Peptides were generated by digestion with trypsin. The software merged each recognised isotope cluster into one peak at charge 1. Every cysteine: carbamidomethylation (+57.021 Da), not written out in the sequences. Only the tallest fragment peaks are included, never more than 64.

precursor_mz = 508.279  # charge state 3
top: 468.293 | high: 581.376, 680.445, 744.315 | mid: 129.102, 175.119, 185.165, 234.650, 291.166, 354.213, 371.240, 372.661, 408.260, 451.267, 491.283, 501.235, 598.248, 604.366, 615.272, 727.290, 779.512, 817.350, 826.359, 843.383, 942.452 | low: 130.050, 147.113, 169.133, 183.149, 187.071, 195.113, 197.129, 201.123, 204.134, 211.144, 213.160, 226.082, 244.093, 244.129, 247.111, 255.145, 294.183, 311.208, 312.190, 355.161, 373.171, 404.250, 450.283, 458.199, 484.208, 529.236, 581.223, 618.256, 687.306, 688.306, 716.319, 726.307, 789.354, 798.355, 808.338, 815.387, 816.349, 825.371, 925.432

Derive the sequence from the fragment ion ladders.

Precursor: m/z 508.279; charge: 3+; neutral mass: 1521.815 Da.

y series from the C-terminal end, starting value H2O + H+ (19.018):
y1 175.119: +156.101 = R
y3 371.240: +196.121 = tentatively P + V, order unknown
y4 468.293: +97.053 = P
y5 581.376: +113.083 = L/I
y6 680.445: +99.069 = V
y7 779.512: +99.067 = V
Intact peptide (MH+) less the final y ion: 743.31 = an unread stretch

b-ion series, N-terminus onward, starting at 1.007 (a proton):
b2 244.129: +243.122 = tentatively D + K, or R + S, order unknown
b3 373.171: +129.042 = E
b4 501.235: +128.064 = Q
b5 615.272: +114.037 = N
b6 744.315: +129.043 = E
b7 843.383: +99.068 = V
b8 942.452: +99.069 = V

Putting the steps together: [243.122]EQNEVVLP[196.121]R. This is not a full sequence. L = Leu or Ile.

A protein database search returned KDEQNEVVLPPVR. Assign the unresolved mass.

243.122 Da is KD, whose residues add up to 243.122.
196.121 Da is PV, whose residues add up to 196.121.
The whole peptide comes to 1521.815 Da, against 1521.815 measured.

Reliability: confident, 99%
Interpreted peaks: {"int. PV-CO": 169.133, "y1+": 175.119, "int. LP-CO": 183.149, "int. VL-CO": 185.165, "int. PP": 195.113, "int. PV": 197.129, "int. LP": 211.144, "int. VL": 213.160, "int. NE-H2O": 226.082, "y4++": 234.650, "int. NE": 244.093, "b2+": 244.129, "int. PPV": 294.183, "y3-NH3+": 354.213, "b3-H2O+": 355.161, "y3+": 371.240, "b6++": 372.661, "b3+": 373.171, "y4-H2O+": 450.283, "y4-NH3+": 451.267, "y4+": 468.293, "b4-NH3+": 484.208, "b4+": 501.235, "y5+": 581.376, "b5-NH3+": 598.248, "b5+": 615.272, "y6+": 680.445, "a6+": 716.319, "b6-H2O+": 726.307, "b6-NH3+": 727.290, "b6+": 744.315, "y7+": 779.512, "a7+": 815.387, "b7-H2O+": 825.371, "b7-NH3+": 826.359, "b7+": 843.383, "b8-NH3+": 925.432, "b8+": 942.452}